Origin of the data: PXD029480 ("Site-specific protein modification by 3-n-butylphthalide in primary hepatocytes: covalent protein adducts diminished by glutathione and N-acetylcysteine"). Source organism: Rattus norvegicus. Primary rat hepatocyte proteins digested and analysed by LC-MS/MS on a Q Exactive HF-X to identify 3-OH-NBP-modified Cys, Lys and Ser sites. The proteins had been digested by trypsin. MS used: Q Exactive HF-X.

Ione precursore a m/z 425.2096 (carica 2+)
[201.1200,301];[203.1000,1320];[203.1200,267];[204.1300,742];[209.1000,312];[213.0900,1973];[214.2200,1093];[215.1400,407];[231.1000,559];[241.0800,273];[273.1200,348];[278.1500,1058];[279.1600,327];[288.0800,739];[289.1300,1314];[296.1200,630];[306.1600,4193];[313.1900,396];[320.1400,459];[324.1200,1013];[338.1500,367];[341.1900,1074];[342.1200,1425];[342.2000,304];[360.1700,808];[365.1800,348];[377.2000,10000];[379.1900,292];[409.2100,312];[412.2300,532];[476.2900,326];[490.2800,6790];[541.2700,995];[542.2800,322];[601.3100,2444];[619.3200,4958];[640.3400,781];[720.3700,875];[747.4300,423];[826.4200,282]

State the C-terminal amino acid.
The residue is arginine (R).

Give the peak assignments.
y3 = 377.2000, y4 = 490.2800, y5 = 619.3200, y2 = 306.1600, y5-H2O = 601.3100, b2-H2O = 213.0900, a2 = 203.1000, y2-NH3 = 289.1300, y6 = 720.3700, y3-NH3 = 360.1700, b2 = 231.1000

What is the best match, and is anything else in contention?
ETELAMR (99%)

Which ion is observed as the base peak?
Identity of m/z 377.2000: y3 - the last 3 residues (AMR), charge 1+.

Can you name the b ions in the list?
b2.

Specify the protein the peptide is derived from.
Keratin, type I cytoskeletal 18 (Krt18, Q5BJY9), residues 162 to 168.

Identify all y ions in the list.
y2, y3, y4, y5 and y6.